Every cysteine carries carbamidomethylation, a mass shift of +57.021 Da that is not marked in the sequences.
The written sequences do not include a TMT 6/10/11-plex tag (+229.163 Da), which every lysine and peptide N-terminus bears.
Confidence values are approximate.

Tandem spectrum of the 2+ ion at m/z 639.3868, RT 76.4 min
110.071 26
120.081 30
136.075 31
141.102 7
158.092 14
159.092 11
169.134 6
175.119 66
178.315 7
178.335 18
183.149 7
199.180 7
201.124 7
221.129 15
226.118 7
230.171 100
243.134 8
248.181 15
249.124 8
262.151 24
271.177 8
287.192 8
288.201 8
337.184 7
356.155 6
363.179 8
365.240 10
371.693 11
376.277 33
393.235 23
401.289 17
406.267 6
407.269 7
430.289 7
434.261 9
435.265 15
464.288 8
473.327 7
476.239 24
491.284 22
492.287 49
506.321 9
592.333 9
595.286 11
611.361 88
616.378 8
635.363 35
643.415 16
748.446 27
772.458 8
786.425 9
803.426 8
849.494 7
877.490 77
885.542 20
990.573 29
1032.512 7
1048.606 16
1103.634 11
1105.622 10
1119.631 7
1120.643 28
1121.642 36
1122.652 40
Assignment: YQ[Deamidated]IELLLR (likely) / YIQ[Deamidated]ELLLR (unlikely) / YQ[Deamidated]ILELLR (unlikely)
Ion assignments (first sequence): 136.075 [Imm-Y], 158.092 [y(1)-NH3], 175.119 [y(1)], 230.171 [tag ion], 271.177 [y(2)-NH3], 288.201 [y(2)], 365.240 [a(1)], 393.235 [b(1)], 401.289 [y(3)], 635.363 [b(3)], 643.415 [y(5)], 849.494 [a(5)], 877.490 [b(5)], 885.542 [y(7)], 990.573 [b(6)]

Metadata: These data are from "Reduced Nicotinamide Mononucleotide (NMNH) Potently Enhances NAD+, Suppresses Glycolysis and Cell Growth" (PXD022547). Material from Homo sapiens was analysed. Recorded for this sample: material: cultured cells. Peptides were generated by digestion with trypsin. Instrument: Orbitrap Fusion Lumos; fragmentation: HCD.